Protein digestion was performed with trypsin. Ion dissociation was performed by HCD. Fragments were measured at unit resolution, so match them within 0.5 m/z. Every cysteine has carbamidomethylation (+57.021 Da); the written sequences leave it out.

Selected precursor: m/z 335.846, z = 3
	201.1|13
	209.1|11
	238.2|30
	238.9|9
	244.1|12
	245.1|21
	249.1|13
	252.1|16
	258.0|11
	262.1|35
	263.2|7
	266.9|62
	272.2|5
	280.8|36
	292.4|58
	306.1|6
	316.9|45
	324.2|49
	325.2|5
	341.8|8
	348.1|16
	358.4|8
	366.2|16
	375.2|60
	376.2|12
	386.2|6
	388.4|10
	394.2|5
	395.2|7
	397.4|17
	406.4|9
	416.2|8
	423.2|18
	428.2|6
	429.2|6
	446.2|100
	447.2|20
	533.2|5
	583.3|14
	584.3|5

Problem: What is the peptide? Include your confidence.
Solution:
1. GHEVHALSR: 99%

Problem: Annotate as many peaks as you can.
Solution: 262.1 is y2, 375.2 is y3, 446.2 is y4, 583.3 is y5, 292.4 is y5²⁺, 341.8 is y6²⁺, 406.4 is y7²⁺, 316.9 is y8³⁺, 324.2 is b3, 423.2 is b4, 280.8 is b5²⁺, 249.1 is b7³⁺, 416.2 is b8²⁺, 244.1 is y2-H2O, 245.1 is y2-NH3, 428.2 is y4-H2O, 429.2 is y4-NH3, 306.1 is b3-H2O, 376.2 is y3 M+1, 447.2 is y4 M+1, 584.3 is y5 M+1

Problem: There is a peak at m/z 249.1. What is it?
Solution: mz=249.1; ion=b7³⁺; description=the first 7 residues (GHEVHAL), charge 3+

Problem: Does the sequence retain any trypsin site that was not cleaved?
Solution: None present.